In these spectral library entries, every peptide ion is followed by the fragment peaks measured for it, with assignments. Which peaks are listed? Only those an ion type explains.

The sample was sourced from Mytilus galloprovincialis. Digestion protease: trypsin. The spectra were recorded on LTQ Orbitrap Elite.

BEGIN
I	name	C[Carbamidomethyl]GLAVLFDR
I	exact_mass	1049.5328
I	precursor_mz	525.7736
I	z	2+
112.087(43) = Imm-R-NH3
120.081(145) = Imm-F
133.043(274) = a1
143.118(140) = internal-GL-CO
158.092(65) = y1-NH3
171.113(147) = internal-GL
175.119(582) = y1
185.128(69) = internal-LA
185.165(55) = internal-VL-CO
190.064(315) = a2
213.160(52) = internal-VL
218.059(882) = b2
233.165(96) = internal-LF-CO
242.150(111) = internal-GLA
261.159(49) = internal-LF
263.102(78) = internal-FD
273.120(200) = y2-NH3
284.197(93) = internal-LAV
290.145(86) = y2
303.149(138) = a3
331.143(527) = b3
376.186(50) = internal-LFD
402.178(62) = b4
420.188(273) = y3-NH3
437.214(220) = y3
533.271(63) = y4-NH3
550.298(550) = y4
649.366(550) = y5
720.403(999) = y6
833.486(293) = y7
890.509(410) = y8
END
Match confidence: almost certain, 99%

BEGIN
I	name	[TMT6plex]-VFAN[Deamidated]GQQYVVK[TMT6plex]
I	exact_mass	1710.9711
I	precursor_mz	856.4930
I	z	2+
230.170(999) = whole tag
301.243(309) = a1
329.239(440) = b1
376.276(373) = y1
475.342(267) = y2
476.306(227) = b2
547.344(227) = b3
574.411(192) = y3
662.369(729) = b4
719.394(96) = b5
737.477(107) = y4
847.450(83) = b6
947.519(147) = a7
975.507(129) = b7
1050.609(497) = y7
1110.570(124) = a8
1138.562(183) = b8
1165.640(116) = y8
1237.637(187) = b9
END
Match confidence: almost certain, 99%

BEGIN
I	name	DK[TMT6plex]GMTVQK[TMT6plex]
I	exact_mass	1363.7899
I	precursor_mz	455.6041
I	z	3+
101.071(117) = Imm-Q
104.052(307) = Imm-M
230.170(755) = whole tag
376.276(682) = y1
473.293(338) = b2
487.307(345) = y2-NH3
504.333(969) = y2
530.312(999) = b3
603.403(298) = y3
633.358(119) = a4
661.356(455) = b4
704.447(177) = y4
744.388(205) = b5-H2O
762.399(243) = b5
END
Match confidence: almost certain, 99%

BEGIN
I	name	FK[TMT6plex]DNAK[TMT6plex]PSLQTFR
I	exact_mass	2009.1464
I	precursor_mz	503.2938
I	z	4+
120.081(451) = Imm-F
175.119(98) = y1
230.170(999) = whole tag
505.333(60) = b2
551.291(79) = y4
620.359(157) = b3
717.375(48) = b4-NH3
751.409(157) = y6
805.435(43) = b5
848.459(423) = y7
END
Match confidence: almost certain, 99%